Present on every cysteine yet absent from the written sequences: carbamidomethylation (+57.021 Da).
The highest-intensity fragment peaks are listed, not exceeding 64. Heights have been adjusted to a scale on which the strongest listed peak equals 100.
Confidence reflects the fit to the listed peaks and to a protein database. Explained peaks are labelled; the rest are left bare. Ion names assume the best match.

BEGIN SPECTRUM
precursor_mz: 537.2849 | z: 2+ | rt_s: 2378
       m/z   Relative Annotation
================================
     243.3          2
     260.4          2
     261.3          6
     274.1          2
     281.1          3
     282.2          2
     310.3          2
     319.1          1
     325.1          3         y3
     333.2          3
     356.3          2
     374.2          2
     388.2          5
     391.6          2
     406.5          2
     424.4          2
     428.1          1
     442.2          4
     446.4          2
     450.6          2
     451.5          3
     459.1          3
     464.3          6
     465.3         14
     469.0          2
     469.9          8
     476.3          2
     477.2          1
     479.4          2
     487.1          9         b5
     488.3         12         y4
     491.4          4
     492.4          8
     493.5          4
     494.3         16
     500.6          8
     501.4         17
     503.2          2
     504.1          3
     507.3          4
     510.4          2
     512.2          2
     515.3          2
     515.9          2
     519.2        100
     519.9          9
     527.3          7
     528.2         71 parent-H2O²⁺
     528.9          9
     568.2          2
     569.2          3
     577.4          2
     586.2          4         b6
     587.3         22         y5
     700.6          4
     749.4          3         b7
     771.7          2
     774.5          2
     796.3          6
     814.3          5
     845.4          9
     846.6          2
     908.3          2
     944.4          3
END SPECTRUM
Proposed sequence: DGSNIVYTAK[+6.0201] (prob. 99%)
Molecular formula: C40[13C]6H74N12O17; Calculated mass: 1072.5496 Da; Intensity explained: 27%; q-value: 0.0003; From protein: DnaJ homolog subfamily B member 4 (Dnajb4, Q9D832); Observed mass: 1072.555 Da; Residues whose order the peaks leave open: D1-I5, T8-K10

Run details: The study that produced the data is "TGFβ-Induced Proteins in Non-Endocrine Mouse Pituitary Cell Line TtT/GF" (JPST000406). Source species: Mus musculus. Sample details: strain: TtT/GF; material: cultured cells; silac mix: vehicle (light) and SB431542 TGFβ receptor I inhibitor (heavy); fraction: fraction 6. Proteolysis was carried out with trypsin. Acquisition instrument: LTQ Orbitrap. Fragment m/z values are accurate only to about 0.5.